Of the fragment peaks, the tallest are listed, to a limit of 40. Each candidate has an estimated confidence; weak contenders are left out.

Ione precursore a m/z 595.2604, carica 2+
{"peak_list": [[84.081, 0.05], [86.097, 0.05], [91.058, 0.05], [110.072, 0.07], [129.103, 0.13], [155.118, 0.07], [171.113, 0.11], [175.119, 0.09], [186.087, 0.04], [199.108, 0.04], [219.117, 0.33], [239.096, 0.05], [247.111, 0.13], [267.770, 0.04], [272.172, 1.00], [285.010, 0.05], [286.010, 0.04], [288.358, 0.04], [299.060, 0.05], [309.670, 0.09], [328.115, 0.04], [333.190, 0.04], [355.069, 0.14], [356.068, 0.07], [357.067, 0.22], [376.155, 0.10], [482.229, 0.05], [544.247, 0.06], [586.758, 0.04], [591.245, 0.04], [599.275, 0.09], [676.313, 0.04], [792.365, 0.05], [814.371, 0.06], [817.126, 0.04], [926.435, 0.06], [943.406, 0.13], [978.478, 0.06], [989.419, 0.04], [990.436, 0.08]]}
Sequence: M[Oxidation]VENTPDDPR - high
Modified residues: oxidation on M1; Mass error: -1.6 ppm; Explained intensity: 54%; Cleavages seen: 5 of 9; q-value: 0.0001; Neutral mass: 1188.506 Da
Peak identities:
| m/z | ion |
|---|---|
| 171.113 | TP-CO internal |
| 175.119 | y1 |
| 199.108 | TP internal |
| 219.117 | a2 |
| 247.111 | b2 |
| 272.172 | y2 |
| 328.115 | PDD internal |
| 376.155 | b3 |
| 591.245 | b5 |
| 599.275 | y5 |
| 814.371 | y7 |
| 943.406 | y8 |

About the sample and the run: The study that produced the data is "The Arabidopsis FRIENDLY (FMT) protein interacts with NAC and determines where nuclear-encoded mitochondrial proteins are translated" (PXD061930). Source species: Arabidopsis thaliana. Sample details: material: seedlings; time: 8 days growth, 6 h biotin labelling; medium: liquid medium; extract: streptavidin-purified biotinylated proteins, on-bead trypsin digest. The proteins underwent trypsin digestion. The instrument in this experiment was Q Exactive Plus.